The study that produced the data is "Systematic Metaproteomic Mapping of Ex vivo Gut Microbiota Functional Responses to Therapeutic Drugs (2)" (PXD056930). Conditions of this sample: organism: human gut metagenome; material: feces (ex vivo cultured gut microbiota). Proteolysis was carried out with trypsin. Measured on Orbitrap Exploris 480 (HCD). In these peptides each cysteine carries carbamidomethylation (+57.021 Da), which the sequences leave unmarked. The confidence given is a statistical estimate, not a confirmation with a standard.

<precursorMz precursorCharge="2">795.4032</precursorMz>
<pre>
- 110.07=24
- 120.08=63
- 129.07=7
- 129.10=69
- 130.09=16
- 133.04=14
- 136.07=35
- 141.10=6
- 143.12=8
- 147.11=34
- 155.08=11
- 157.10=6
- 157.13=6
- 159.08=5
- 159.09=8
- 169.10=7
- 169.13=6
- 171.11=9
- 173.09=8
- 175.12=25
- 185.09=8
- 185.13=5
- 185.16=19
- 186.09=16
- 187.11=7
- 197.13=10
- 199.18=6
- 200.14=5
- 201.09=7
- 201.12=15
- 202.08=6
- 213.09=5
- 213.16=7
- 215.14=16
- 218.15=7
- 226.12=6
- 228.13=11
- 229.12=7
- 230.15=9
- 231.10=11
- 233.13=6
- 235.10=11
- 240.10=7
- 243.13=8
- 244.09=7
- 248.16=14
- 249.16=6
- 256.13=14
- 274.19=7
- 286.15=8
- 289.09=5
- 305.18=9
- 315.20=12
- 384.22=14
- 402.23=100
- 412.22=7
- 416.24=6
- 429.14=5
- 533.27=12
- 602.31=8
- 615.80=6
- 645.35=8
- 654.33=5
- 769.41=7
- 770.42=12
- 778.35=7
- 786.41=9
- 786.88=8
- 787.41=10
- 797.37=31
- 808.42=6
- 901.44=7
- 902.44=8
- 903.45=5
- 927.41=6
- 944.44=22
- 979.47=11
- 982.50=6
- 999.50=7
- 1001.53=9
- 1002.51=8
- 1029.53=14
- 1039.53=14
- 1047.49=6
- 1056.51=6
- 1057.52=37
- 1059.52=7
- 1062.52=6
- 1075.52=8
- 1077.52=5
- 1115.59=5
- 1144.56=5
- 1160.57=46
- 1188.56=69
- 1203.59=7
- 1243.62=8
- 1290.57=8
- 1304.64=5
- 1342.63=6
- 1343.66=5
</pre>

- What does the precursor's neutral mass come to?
  The calculation (m/z − 1.00728) × 2 returns 1588.792 Da.

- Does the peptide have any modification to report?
  No, none to report.

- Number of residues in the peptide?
  14 residues in total.

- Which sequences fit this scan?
  REPVAEDFLMPGTK (0.99)

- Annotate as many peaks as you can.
  402.23 y4, 129.10 y1-H2O, 1188.56 b10, 120.08 imm(F), 1160.57 a10, 1057.52 b9, 147.11 y1, 797.37 b7, 944.44 b8, 130.09 y1-NH3, 256.13 int(PGT), 248.16 y2, 1029.53 a9, 384.22 y4-H2O, 533.27 y5, 305.18 y3, 230.15 y2-H2O, 786.88 precursor-NH3++, 286.15 b2, 927.41 b8-NH3, 1342.63 b12, 1304.64 y12

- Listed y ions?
  y1, y2, y3, y4, y5 and y12.